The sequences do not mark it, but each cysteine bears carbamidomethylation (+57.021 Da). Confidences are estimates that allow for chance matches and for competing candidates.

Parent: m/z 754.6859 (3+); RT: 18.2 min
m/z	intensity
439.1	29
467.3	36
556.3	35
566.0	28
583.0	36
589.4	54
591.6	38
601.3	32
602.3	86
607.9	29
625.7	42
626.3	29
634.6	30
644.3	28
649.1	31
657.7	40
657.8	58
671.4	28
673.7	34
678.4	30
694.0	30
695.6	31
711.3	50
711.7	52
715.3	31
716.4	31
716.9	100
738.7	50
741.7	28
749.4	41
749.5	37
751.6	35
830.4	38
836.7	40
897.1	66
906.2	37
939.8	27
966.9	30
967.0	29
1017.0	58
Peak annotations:
- b11^3+, 439.1
- y5, 589.4
- b5, 602.3
- b16^3+, 644.3
- b11^2+, 657.8
- b6 or b12^2+, 715.3
- y12^2+, 716.9
- b7, 830.4
Putative IDs:
1) SRQDDIDLQKDDEDTREAL, probability 90%
Modified residues: none | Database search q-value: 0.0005 | From protein: Telomeric repeat-binding factor 2-interacting protein 1 (TERF2IP, Q9NYB0) | Organism: Homo sapiens | Stretches of unproven order: S1-D5, I6-D7, L8-D11, D12-D14, T15-R16, E17-L19

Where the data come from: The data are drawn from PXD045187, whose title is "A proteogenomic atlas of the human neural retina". Taxonomy: Homo sapiens. Sample conditions: material: neural retina; clinical group: healthy (no visual impairment). Digestion: chymotrypsin. Spectrometer: timsTOF Pro 2. Fragment m/z values are accurate only to about 0.5.